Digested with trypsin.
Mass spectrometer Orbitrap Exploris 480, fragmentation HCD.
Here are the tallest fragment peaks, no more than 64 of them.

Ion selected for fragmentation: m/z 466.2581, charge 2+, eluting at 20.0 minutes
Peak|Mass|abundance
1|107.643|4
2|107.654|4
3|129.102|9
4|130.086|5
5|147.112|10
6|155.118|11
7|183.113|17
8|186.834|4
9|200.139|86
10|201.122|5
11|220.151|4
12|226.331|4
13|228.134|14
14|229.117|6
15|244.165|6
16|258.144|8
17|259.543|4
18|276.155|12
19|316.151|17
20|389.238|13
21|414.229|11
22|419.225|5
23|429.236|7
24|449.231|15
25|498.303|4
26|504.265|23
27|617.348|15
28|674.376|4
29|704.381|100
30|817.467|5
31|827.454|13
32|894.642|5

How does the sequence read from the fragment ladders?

The 2+ precursor ion, m/z 466.2581, has neutral mass 930.502 Da.

The y ladder begins at 19.018 (water plus a proton) and is read from the C-terminus:
y1 147.112: +128.094 = K
y2 276.155: +129.043 = E
y3 389.238: +113.083 = L/I
y4 504.265: +115.027 = D
y5 617.348: +113.083 = L/I
y6 704.381: +87.033 = S
y7 817.467: +113.086 = L/I
Interval from the last y ion to the full peptide (MH+): 114.04 = N

Sequence matched: NLSIDLEK (theoretical mass 930.502 Da). The masses do not tell L from I, so that choice is not read from the ladders.

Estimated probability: 99%
Labelled peaks:
| m/z | ion |
|---|---|
| 147.112 | y1 +K |
| 276.155 | y2 +E |
| 389.238 | y3 +L |
| 504.265 | y4 +D |
| 617.348 | y5 +I |
| 704.381 | y6 +S |
| 817.467 | y7 +L |
| 228.134 | b2 +NL |
| 129.102 | y1-H2O |
| 130.086 | y1-NH3 |
| 258.144 | y2-H2O |
| 200.139 | a2 |
| 183.113 | internal-LS-H2O |
| 201.122 | internal-LS |
| 229.117 | internal-ID |
| 316.151 | internal-SID |
| 429.236 | internal-LSID |